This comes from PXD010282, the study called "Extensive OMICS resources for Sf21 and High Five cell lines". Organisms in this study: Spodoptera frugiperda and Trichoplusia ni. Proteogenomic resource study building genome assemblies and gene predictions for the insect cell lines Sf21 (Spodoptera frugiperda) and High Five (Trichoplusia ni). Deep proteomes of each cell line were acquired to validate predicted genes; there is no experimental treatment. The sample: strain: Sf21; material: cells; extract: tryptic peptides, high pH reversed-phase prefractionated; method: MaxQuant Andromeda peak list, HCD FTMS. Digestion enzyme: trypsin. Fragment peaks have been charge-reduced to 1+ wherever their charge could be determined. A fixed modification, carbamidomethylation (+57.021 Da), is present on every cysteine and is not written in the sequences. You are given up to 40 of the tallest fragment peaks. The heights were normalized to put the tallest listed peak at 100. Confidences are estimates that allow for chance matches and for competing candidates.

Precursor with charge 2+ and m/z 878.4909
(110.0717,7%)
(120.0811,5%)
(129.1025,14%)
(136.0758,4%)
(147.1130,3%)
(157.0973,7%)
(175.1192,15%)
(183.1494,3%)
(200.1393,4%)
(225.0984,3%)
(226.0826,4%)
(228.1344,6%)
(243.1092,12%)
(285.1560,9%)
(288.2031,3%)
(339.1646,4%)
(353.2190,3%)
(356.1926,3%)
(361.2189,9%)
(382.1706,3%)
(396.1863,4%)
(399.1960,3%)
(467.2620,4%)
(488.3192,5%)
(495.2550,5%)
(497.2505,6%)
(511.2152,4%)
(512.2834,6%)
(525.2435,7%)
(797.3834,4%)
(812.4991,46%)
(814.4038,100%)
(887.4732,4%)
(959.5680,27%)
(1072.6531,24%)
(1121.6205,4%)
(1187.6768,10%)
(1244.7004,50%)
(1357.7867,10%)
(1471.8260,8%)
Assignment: GVQNLGDLFPNLTVIR - 0.99
Modifications: none | Chemical formula: C79H130N22O23 | Calculated monoisotopic mass: 1754.9679 Da | Share of listed intensity explained: 61% | Bonds covered: 11 of 15 | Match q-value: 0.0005 | Neutral mass: 1754.967 Da | Residues whose order the peaks leave open: G1-V2, P10-L12, T13-V14
Peak labels:
- imm. F, 120.08
- a2, 129.10
- b2, 157.10
- y1, 175.12
- internal-VQ-CO, 200.14
- internal-VQ, 228.13
- internal-QN, 243.11
- b3, 285.16
- y2, 288.20
- internal-QNL, 356.19
- b4-NH3, 382.17
- b4, 399.20
- y4, 488.32
- b5-NH3, 495.26
- b5, 512.28
- y7, 812.50
- y8, 959.57
- y9, 1072.65
- y10, 1187.68
- y11, 1244.70
- y12, 1357.79
- y13, 1471.83